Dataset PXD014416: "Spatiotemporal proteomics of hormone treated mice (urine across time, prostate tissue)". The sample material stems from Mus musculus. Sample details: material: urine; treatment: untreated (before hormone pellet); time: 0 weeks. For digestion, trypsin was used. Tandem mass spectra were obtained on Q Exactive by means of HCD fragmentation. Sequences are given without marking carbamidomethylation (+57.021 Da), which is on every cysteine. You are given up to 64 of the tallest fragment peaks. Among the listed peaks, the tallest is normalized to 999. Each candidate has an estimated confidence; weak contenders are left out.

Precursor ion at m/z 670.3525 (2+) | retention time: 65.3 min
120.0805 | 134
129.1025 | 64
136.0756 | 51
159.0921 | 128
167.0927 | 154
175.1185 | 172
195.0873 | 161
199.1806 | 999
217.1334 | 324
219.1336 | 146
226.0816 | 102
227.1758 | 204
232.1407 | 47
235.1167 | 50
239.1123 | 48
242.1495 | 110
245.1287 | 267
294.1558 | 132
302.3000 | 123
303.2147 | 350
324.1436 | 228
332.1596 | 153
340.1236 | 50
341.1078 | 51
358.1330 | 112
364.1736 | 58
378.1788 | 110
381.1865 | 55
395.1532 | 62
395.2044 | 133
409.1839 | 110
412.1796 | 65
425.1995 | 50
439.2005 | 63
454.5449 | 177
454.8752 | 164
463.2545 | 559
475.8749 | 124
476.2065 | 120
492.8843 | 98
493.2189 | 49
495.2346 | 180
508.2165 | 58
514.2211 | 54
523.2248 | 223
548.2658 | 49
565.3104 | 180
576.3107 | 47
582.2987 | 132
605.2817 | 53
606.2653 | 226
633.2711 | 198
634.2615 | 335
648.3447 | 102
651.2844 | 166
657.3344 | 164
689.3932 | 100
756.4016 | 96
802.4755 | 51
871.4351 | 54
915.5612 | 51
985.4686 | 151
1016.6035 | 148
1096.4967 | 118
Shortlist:
- LIQNDVGHPFSL: firm, 99%
Elemental formula: C61H94N16O18
Share of listed intensity explained: 36%
Backbone bonds with an ion: 7 of 11
From protein: Pro-epidermal growth factor (Egf, P01132)
Precursor neutral mass: 1338.690 Da
Peak labels:
m/z 120.0805: imm F
m/z 199.1806: a2
m/z 219.1336: y2
m/z 227.1758: b2
m/z 294.1558: internal VGH
m/z 332.1596: internal PFS
m/z 358.1330: internal QND
m/z 409.1839: internal DVGH
m/z 463.2545: y4
m/z 548.2658: y10-H2O++
m/z 582.2987: y5-H2O
m/z 657.3344: y6
m/z 756.4016: y7
m/z 871.4351: y8
m/z 985.4686: y9
m/z 1096.4967: y10-NH3